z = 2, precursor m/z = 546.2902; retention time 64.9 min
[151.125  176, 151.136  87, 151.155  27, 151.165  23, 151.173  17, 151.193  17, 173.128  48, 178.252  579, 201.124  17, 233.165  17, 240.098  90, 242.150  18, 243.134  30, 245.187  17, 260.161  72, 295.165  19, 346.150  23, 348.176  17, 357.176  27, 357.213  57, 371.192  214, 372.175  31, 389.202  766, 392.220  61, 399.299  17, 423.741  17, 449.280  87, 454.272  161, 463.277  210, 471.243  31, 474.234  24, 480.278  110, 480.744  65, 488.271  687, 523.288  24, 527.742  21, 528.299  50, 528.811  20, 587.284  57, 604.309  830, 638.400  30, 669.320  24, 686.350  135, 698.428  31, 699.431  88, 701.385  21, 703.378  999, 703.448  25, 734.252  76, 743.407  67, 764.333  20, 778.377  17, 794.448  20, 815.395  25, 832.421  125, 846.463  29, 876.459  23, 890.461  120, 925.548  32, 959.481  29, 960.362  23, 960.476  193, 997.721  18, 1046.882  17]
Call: YLNNVVEQL
Probability: 0.99
Chemical formula: C49H78N12O16 | Theoretical neutral mass: 1090.5659 Da | Mass error: -0.0 ppm | Matched intensity: 60% | Backbone bonds with an ion: 5 of 8 | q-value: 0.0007 | Source protein: Mitotic spindle assembly checkpoint protein MAD2A (MAD2L1, Q13257) | Protein positions: 64-72 | Species: Homo sapiens
Identified fragments:
- 242.15: y2-H2O
- 243.13: y2-NH3
- 260.16: y2
- 357.18: VEQ internal
- 371.19: y3-H2O
- 372.18: y3-NH3
- 389.20: y3
- 471.24: y4-NH3
- 488.27: y4
- 587.28: b5-NH3
- 604.31: b5
- 686.35: b6-NH3
- 701.39: y6
- 703.38: b6
- 815.40: b7-NH3
- 832.42: b7
- 960.48: b8

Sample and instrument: The sample was obtained from Homo sapiens. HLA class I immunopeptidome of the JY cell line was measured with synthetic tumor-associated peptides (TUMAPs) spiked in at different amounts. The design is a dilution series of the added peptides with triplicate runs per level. No digest: the peptides were measured without adding a protease. Acquired with CID fragmentation.